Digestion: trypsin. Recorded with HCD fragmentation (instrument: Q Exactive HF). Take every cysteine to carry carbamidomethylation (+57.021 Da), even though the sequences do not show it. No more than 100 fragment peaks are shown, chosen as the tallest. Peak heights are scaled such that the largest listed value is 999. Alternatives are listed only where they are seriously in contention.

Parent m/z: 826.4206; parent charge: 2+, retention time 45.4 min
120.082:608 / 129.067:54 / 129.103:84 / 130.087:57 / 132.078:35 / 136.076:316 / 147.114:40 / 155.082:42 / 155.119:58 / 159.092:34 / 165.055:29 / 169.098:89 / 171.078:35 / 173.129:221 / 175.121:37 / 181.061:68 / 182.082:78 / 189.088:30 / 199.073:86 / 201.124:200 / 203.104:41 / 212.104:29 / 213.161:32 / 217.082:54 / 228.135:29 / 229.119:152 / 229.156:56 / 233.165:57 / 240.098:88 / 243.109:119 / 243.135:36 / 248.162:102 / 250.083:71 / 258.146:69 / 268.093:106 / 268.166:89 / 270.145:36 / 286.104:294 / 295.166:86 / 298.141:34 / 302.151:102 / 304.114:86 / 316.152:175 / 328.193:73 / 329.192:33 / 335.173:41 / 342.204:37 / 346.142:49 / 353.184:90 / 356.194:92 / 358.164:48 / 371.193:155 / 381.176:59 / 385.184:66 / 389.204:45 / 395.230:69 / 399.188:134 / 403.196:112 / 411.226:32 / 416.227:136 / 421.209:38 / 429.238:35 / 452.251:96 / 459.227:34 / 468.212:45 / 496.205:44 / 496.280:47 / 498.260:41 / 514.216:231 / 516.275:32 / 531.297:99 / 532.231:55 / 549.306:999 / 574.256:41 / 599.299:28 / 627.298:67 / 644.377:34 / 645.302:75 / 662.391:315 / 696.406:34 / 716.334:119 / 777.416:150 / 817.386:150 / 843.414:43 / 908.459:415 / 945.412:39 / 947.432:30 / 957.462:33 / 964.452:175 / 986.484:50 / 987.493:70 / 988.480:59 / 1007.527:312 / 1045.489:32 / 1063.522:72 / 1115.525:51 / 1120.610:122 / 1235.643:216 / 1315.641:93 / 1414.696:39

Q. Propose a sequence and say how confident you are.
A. ESSIDLVMDLPGFTK
Conf.: confident, 99%
Alternative assignments: n/a

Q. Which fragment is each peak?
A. 147.11 -> y1+, 248.16 -> y2+, 395.23 -> y3+, 452.25 -> y4+, 549.31 -> y5+, 662.39 -> y6+, 777.42 -> y7+, 908.46 -> y8+, 1007.53 -> y9+, 1120.61 -> y10+, 1235.64 -> y11+, 217.08 -> b2+, 304.11 -> b3+, 532.23 -> b5+, 645.30 -> b6+, 129.10 -> y1-H2O+, 130.09 -> y1-NH3+, 531.30 -> y5-H2O+, 644.38 -> y6-H2O+, 199.07 -> b2-H2O+, 286.10 -> b3-H2O+, 399.19 -> b4-H2O+, 514.22 -> b5-H2O+, 627.30 -> b6-H2O+, 189.09 -> a2+, 155.08 -> int. PG, 173.13 -> int. SI-CO, 201.12 -> int. SI, 213.16 -> int. LV, 229.12 -> int. ID, 268.17 -> int. LPG, 298.14 -> int. SID-H2O, 302.15 -> int. PGF, 316.15 -> int. SID, 342.20 -> int. IDL, 346.14 -> int. VMD, 403.20 -> int. PGFT, 429.24 -> int. SIDL, 459.23 -> int. DLVM, 120.08 -> immonium F

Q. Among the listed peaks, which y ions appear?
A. y1, y2, y3, y4, y5, y6, y7, y8, y9, y10 and y11.

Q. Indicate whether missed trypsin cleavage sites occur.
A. Count: 0.

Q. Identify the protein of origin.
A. Heat shock protein (BN1205_022700, A0A125YY58), residues 73 to 87.

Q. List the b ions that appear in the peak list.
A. b2, b3, b5 and b6.